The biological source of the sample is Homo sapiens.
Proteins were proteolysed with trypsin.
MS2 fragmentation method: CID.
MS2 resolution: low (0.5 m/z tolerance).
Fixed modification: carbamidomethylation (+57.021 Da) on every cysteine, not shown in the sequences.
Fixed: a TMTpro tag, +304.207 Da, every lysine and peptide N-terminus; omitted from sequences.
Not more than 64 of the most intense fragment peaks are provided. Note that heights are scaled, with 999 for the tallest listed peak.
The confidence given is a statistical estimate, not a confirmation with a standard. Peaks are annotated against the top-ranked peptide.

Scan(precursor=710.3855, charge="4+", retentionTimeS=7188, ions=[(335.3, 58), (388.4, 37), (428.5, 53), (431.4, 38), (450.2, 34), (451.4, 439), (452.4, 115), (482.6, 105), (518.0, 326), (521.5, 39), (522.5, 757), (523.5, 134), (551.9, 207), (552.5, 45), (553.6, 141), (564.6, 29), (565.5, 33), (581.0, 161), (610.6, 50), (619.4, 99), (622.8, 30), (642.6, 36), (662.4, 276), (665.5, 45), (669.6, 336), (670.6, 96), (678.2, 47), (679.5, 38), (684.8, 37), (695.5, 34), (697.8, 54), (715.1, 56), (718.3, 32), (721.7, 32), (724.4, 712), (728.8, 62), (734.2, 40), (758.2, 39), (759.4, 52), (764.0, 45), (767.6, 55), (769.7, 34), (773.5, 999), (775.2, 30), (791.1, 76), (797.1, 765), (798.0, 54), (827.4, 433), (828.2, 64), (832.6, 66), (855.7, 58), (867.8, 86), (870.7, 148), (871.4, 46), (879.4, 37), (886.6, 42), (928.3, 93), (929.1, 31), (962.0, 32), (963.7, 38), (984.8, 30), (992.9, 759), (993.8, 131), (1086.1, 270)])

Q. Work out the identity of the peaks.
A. 451.4 = y1 +K; 522.5 = y2 +A; 669.6 = y3 +F; 855.7 = y4 +W; 984.8 = y5 +E; 867.8 = y9²⁺; 832.6 = b5; 963.7 = b6 +M; 482.6 = b6²⁺; 518.0 = b7²⁺ +A; 553.6 = b8²⁺ +A; 827.4 = b10²⁺ +DK; 870.7 = b11²⁺ +S; 928.3 = b12²⁺ +D; 992.9 = b13²⁺ +E; 452.4 = y1 M+1; 523.5 = y2 M+1; 670.6 = y3 M+1

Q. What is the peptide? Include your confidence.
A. LLDDAMAADKSDEWFAK, very strong, 99%

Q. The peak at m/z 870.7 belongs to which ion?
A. The peak at m/z 870.7 is assigned to b11²⁺, which represents the first 11 residues (LLDDAMAADKS), charge 2+.